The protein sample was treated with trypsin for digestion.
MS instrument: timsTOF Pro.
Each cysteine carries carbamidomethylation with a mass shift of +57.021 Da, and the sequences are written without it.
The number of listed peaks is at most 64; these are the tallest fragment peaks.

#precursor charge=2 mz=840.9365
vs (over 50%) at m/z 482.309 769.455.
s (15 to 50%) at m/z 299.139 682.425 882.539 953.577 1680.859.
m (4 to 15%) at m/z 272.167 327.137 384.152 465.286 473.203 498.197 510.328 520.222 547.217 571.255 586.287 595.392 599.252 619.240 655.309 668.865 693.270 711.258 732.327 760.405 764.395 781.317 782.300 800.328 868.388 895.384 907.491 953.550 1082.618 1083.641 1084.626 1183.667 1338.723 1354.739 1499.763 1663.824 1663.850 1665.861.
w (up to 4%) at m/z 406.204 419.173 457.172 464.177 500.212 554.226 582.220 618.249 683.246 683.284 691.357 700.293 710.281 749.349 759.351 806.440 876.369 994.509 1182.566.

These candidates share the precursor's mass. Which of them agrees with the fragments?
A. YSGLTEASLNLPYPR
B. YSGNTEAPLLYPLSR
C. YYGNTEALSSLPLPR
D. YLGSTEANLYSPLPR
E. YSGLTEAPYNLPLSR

YYGNTEALSSLPLPR, candidate C.

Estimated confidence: secure, 99%
Assigned peaks:
a2 299.139
b2 327.137
b3 384.152
y4-NH3 465.286
y4 482.309
b4 498.197
a5 571.255
b5-NH3 582.220
y5 595.392
b5 599.252
y13-H2O^2 668.865
y6 682.425
b6-H2O 710.281
b6-NH3 711.258
y7 769.455
b7-H2O 781.317
b7-NH3 782.300
y8 882.539
b8-NH3 895.384
y9 953.577
y10 1082.618
y11 1183.667
y13 1354.739
prec 1680.859